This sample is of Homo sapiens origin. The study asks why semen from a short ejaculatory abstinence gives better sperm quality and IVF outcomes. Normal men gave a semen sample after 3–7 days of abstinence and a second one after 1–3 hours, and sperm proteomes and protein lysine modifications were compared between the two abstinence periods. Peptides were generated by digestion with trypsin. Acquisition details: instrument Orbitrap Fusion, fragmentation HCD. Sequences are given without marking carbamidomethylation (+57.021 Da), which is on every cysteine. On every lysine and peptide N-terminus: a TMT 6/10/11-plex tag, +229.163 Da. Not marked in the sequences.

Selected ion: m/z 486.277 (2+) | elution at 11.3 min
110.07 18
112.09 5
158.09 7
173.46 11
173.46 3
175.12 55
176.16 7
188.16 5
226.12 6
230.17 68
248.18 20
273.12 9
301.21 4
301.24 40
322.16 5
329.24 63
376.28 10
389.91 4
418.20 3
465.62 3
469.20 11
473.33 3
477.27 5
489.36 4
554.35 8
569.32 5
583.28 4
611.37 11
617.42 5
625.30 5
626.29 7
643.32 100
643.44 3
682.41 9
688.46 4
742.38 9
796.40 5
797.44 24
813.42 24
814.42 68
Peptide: VPQGADR
Probability: 98%
Mods: only the fixed ones | Intensity explained: 67% | Backbone bonds with an ion: 5 of 6 | Protein match: Putative hydroxypyruvate isomerase (HYI, Q5T013) | Protein positions: 112-118 | Species: Homo sapiens | Neutral mass: 970.539 Da | Order not fixed by the main ion series: P2-Q3
Peak annotations: 112.09 is R-NH3 immonium; 158.09 is y1-NH3; 175.12 is y1; 226.12 is int PQ; 230.17 is tag ion; 273.12 is y2-NH3; 301.24 is a1; 322.16 is y6²⁺; 329.24 is b1; 418.20 is y4; 469.20 is int PQGAD; 477.27 is parent-H2O²⁺; 554.35 is b3; 611.37 is b4; 625.30 is y6-H2O; 626.29 is y6-NH3; 643.32 is y6; 682.41 is b5; 797.44 is b6